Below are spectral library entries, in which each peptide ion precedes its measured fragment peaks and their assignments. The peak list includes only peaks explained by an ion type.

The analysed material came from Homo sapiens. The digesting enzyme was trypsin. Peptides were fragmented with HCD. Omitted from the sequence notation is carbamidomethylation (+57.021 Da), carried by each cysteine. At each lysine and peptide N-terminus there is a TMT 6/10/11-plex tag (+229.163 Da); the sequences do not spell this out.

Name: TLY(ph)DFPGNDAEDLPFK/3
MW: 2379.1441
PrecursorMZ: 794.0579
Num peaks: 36
102.055 2 imm. E
120.081 12 imm. F
155.081 6 int(PG)
159.076 3 int(DA-CO)
173.092 2 int(AE-CO)
187.071 4 int(DA)
201.087 3 int(AE)
216.042 3 imm. Y(ph)
227.066 2 int(ED-H2O)
230.077 4 int(ND)
230.170 18 whole tag
245.077 3 int(ED)
269.124 12 int(PGN)
301.114 2 int(NDA)
303.223 2 a1
310.702 12 y3++
316.114 5 int(DAE)
331.217 7 b1
376.275 35 y1
384.151 32 int(PGND)
444.302 9 b2
455.189 4 int(PGNDA)
523.344 24 y2
584.231 2 int(PGNDAE)
620.397 100 y3
687.332 6 b3
733.480 10 y4
784.348 11 b4-H2O
802.358 53 b4
848.507 7 y5
921.432 13 a5
931.417 8 b5-H2O
949.427 50 b5
977.549 2 y6
978.553 2 y6 iso1
1103.505 4 b7
Chance of being right: 99%

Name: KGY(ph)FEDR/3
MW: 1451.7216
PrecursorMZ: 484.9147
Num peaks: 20
102.055 4 imm. E
112.087 21 imm. R-NH3
120.081 8 imm. F
158.092 16 y1-NH3
175.119 100 y1
216.042 6 imm. Y(ph)
230.170 36 whole tag
273.119 6 y2-NH3
290.146 44 y2
294.217 5 b1++
322.728 8 b2++
444.243 17 b3++
452.255 21 prec-H3PO4+++
478.910 16 prec-H2O+++
517.777 17 b4++
566.257 4 y4
582.298 31 b5++
630.806 6 b6-H2O++
639.813 38 b6++
866.307 11 y6
Chance of being right: 99%

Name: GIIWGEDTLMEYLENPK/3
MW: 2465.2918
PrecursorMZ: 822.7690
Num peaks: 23
102.056 7 imm. E
104.053 26 imm. M
136.076 48 imm. Y
159.092 9 imm. W
230.170 55 whole tag
233.096 8 int(ME-CO)
261.090 25 int(ME)
287.192 9 b1
376.276 52 y1
400.276 13 b2
473.329 100 y2
513.361 30 b3
587.371 26 y3
699.439 24 b4
716.417 9 y4
756.459 10 b5
885.505 7 b6
1000.531 22 b7
1083.567 32 b8-H2O
1101.581 25 b8
1121.602 9 y7
1214.661 23 b9
1474.751 8 b11
Chance of being right: 99%

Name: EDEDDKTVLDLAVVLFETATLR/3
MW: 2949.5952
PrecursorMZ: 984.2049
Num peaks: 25
120.081 35 imm. F
175.119 23 y1
230.170 51 whole tag
474.241 23 b2
561.335 7 y5
595.802 6 b6++
646.324 6 b7++
695.858 18 b8++
718.309 9 b4
752.400 18 b9++
809.914 100 b10++
833.336 38 b5
837.448 10 y7
866.457 19 b11++
866.957 23 b11++ iso1
901.976 48 b12++
950.527 10 y8
951.506 32 b13++
978.537 8 prec-NH3+++
1001.043 18 b14++
1049.599 29 y9
1059.638 10 y17++
1148.666 21 y10
1219.703 17 y11
1332.785 28 y12
Chance of being right: 99%